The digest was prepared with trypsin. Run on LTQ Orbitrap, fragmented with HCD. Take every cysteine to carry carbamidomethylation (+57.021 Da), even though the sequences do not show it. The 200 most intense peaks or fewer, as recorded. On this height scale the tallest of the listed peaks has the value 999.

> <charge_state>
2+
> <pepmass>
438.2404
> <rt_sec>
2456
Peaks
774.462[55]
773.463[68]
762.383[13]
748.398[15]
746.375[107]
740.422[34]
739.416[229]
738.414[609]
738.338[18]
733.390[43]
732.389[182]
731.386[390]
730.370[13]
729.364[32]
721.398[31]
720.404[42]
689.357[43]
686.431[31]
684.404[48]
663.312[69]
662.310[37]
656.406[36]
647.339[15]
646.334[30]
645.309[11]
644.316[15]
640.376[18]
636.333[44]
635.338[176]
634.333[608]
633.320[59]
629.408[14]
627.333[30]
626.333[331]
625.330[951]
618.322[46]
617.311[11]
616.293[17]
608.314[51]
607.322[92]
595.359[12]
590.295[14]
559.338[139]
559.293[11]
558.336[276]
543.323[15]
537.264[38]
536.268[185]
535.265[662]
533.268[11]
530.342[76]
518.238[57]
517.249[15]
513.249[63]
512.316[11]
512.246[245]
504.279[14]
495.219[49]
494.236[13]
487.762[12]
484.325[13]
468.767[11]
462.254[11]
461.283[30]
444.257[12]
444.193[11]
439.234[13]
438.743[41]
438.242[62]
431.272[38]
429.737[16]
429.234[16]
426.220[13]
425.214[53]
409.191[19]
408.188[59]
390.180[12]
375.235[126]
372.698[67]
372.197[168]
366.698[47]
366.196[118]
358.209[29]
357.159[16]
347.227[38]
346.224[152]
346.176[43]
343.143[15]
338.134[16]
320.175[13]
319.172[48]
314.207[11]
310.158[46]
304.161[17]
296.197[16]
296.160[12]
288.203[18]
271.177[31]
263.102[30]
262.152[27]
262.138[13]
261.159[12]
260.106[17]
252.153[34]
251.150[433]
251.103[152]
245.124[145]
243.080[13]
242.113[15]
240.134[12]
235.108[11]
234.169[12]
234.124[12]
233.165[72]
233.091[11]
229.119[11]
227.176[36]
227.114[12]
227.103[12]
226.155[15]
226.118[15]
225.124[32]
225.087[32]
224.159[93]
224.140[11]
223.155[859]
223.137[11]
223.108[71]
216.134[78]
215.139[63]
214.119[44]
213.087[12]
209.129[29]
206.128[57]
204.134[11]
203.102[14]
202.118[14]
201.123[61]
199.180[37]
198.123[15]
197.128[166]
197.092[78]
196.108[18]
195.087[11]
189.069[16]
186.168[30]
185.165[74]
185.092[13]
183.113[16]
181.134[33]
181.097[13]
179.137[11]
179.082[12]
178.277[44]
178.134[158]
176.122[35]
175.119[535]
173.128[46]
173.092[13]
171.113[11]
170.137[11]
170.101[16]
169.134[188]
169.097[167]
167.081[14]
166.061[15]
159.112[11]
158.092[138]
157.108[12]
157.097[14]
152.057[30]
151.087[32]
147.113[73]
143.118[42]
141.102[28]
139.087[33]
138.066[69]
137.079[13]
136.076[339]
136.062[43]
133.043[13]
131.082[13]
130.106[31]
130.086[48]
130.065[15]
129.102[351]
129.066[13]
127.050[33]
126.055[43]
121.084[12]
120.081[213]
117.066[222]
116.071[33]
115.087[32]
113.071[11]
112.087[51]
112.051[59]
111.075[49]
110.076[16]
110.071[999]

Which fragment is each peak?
{"110.071": "imm(H)", "625.330": "y5", "223.155": "a2", "738.414": "y6", "175.119": "y1", "251.150": "b2", "136.076": "imm(Y)", "626.333": "y5 isotope", "512.246": "y4", "739.416": "y6 isotope", "251.103": "SY internal", "346.224": "b3-H2O", "245.124": "y2-NH3", "158.092": "y1-NH3", "224.159": "a2 isotope", "607.322": "y5-H2O", "223.108": "SY-CO internal", "513.249": "y4 isotope", "438.242": "prec^2+", "201.123": "LS internal", "408.188": "y3-NH3", "425.214": "y3", "112.087": "imm(R-NH3)", "495.219": "y4-NH3", "111.075": "imm(H) isotope", "173.128": "LS-CO internal", "720.404": "y6-H2O", "438.743": "prec^2+ isotope", "347.227": "b3-H2O isotope", "199.180": "LL-CO internal", "227.176": "LL internal", "176.122": "y1 isotope", "252.153": "b2 isotope", "740.422": "y6 2nd isotope", "627.333": "y5 2nd isotope", "262.152": "y2", "409.191": "y3-NH3 isotope", "304.161": "y5-H2O^2+", "183.113": "LS-H2O internal", "429.234": "prec-H2O^2+", "429.737": "prec-H2O^2+ isotope", "338.134": "SYS internal", "296.197": "LLS-H2O internal", "137.079": "imm(Y) isotope", "494.236": "y4-H2O", "426.220": "y3 isotope", "157.108": "y1-H2O", "314.207": "LLS internal", "233.091": "SY-H2O internal"}

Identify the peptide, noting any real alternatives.
HLLSYSR - 99%

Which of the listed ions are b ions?
b2.